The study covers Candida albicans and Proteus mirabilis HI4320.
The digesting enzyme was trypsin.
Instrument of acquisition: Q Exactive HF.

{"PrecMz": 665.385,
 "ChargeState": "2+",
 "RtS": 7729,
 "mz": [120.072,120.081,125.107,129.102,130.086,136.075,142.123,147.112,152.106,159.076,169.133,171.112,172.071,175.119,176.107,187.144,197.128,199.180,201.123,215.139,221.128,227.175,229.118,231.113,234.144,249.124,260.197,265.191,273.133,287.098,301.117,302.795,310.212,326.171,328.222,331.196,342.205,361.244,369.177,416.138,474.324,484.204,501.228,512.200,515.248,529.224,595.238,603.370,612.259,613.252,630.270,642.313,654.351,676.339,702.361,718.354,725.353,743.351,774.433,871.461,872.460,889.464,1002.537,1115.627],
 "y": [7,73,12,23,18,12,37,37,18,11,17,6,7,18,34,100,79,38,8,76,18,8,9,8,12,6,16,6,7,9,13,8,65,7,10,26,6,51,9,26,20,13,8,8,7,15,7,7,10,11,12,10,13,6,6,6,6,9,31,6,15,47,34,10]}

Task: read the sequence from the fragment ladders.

From precursor m/z 665.385 and charge 2+, the neutral mass comes to 1328.755 Da.

y-ion series, C-terminus onward, starting at 19.018 (water plus a proton):
y1 147.112: +128.094 = K
y2 260.197: +113.085 = L/I
y3 361.244: +101.047 = T
y4 474.324: +113.080 = L/I
y5 603.370: +129.046 = E
y7 774.433: +171.063 = a gap that could be G + N
y8 889.464: +115.031 = D
y9 1002.537: +113.073 = L/I
y10 1115.627: +113.090 = L/I
MH+ exceeds the last y ion by 214.14, corresponding to a gap that could be L/I + T

With a proton (1.007) as the starting point, the b ladder from the N-terminus reads:
b2 215.139: +214.132 = a gap that could be L/I + T
b3 328.222: +113.083 = L/I

So far the sequence reads [214.132 Da]LLD[171.063 Da]ELTLK, with masses in place of the unread parts. Mass does not tell L from I, so L stands for either.

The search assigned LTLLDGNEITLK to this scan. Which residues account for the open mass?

LT accounts for the 214.132 gap (calc. 214.132).
GN accounts for the 171.063 gap (calc. 171.064).
Peptide mass: 1328.755 Da (calculated).

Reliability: 99%
Peaks accounted for: y1-H2O (129.102), y1-NH3 (130.086), y1 (147.112), int GN (172.071), a2 (187.144), b2-H2O (197.128), int LL-CO (199.180), int LD-CO (201.123), b2 (215.139), int LL (227.175), int LD (229.118), y2 (260.197), int DGN (287.098), b3-H2O (310.212), b3 (328.222), y3 (361.244), int DGNE (416.138), y4 (474.324), y5 (603.370), y7 (774.433), y8 (889.464), y9 (1002.537), y10 (1115.627)